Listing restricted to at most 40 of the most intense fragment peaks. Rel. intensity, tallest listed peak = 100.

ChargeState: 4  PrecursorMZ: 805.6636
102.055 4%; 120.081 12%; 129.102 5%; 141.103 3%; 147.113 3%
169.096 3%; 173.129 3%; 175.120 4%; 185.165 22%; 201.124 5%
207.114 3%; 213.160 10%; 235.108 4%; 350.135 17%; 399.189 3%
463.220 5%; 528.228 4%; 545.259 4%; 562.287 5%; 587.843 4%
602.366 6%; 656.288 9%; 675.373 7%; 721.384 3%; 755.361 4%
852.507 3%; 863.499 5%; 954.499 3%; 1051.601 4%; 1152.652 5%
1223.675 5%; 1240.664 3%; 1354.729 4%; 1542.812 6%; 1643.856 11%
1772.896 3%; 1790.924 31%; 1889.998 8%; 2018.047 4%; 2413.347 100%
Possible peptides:
* LVSFDIPATEEQVFTTSMATAQHIAQQKK	very strong
PTMs: none; Chemical formula: C142H227N37O46S; Calculated mass: 3218.6282 Da; Mass error: -0.9 ppm; Bonds covered: 15 of 28; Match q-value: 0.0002; Protein: 5'-nucleotidase YutF (yutF, O32125); Residues: 57-85; Organism: Bacillus subtilis; Observed mass: 3218.625 Da
Fragment annotation:
  102.055 E immonium
  120.081 F immonium
  129.102 y1-18
  141.103 internal PA-28
  147.113 y1
  169.096 internal PA
  185.165 a2
  207.114 internal SF-28
  213.160 b2
  235.108 internal SF
  350.135 internal SFD
  399.189 internal PATE
  463.220 internal SFDI
  528.228 internal PATEE
  562.287 b5
  602.366 y5
  656.288 internal PATEEQ
  675.373 b6
  721.384 y13^2+
  852.507 y7
  1051.601 y9
  1152.652 y10
  1354.729 y12
  1542.812 y14
  1643.856 y15
  1790.924 y16
  1889.998 y17
  2018.047 y18

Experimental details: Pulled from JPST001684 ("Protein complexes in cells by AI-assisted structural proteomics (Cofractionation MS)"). The sample was taken from Bacillus subtilis subsp. subtilis str. 168. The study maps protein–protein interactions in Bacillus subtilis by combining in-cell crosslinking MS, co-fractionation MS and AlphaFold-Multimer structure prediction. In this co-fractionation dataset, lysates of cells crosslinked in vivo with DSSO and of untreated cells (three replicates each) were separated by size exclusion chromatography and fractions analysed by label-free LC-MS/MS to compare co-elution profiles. Sample conditions: strain: 168. For digestion, trypsin was used. Measured on Q Exactive.